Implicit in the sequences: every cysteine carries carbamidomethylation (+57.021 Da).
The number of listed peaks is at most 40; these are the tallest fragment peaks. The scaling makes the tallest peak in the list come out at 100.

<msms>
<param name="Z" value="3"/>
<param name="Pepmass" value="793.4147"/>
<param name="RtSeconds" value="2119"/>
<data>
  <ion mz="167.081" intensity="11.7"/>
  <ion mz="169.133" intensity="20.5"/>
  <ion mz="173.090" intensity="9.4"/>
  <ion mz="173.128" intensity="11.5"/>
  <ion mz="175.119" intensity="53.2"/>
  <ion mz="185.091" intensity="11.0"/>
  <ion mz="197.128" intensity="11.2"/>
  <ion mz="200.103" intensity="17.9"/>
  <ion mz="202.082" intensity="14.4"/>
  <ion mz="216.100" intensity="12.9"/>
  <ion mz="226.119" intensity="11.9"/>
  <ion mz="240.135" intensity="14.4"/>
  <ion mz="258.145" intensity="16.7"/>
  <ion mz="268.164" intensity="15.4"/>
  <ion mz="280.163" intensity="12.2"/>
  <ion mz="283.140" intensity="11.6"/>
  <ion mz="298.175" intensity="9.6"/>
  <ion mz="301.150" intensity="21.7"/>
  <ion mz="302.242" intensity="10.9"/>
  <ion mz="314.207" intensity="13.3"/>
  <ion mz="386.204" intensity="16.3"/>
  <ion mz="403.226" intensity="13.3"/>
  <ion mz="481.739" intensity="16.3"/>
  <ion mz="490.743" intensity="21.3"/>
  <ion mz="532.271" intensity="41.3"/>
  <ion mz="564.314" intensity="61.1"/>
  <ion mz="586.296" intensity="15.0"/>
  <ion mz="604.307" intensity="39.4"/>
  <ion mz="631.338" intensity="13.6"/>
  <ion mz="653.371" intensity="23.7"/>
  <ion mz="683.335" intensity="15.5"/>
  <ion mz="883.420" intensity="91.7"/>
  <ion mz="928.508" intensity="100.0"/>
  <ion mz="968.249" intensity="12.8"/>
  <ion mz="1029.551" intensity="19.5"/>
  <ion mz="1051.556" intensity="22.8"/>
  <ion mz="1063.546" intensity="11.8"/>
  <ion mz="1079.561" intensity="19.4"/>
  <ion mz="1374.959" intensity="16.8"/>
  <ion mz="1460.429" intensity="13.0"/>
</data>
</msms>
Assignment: NSVERPAEPVAGAATPSLVEQQK
Conf.: firm
Other candidates: none
Mods: none; Calculated monoisotopic mass: 2377.2238 Da; Precursor mass error: -0.6 ppm; Matched intensity: 70%; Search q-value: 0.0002; Source protein: Death-inducer obliterator 1 (DIDO1, Q9BTC0); Organism: Homo sapiens; Measured neutral mass: 2377.222 Da; Residues whose order the peaks leave open: N1-S2, E4-R5, A7-E8, A11-G12, P16-L18, Q21-K23
Fragment annotation:
167.08  PS-H2O internal
169.13  PV-CO internal
173.09  AT internal
185.09  PS internal
197.13  PV internal
200.10  AGA internal
202.08  b2
258.15  y2-NH3
268.16  PVA internal
280.16  PSL-H2O internal
283.14  b3-H2O
298.18  PSL internal
301.15  b3
386.20  y3-NH3
403.23  y3
481.74  b9-H2O^2
490.74  b9^2
532.27  y4
586.30  b5
604.31  b12^2
631.34  y5
683.34  b6
883.42  b8
928.51  y8
1029.55  y9
1051.56  a10
1079.56  b10

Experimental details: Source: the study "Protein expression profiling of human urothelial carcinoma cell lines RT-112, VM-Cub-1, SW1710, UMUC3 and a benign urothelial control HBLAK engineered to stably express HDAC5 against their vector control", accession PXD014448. The analysed material came from Homo sapiens. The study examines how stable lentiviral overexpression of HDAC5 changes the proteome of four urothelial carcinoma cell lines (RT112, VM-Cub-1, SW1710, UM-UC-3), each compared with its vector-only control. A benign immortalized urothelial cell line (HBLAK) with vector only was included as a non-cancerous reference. Conditions of this sample: strain: UM-UC-3; material: cultured cells; genotype: HDAC5 overexpression (lentiviral); health: urothelial carcinoma; medium: DMEM GlutaMAX with 10% fetal calf serum. Enzyme used for proteolysis: trypsin. Spectra were recorded on Q Exactive using HCD fragmentation.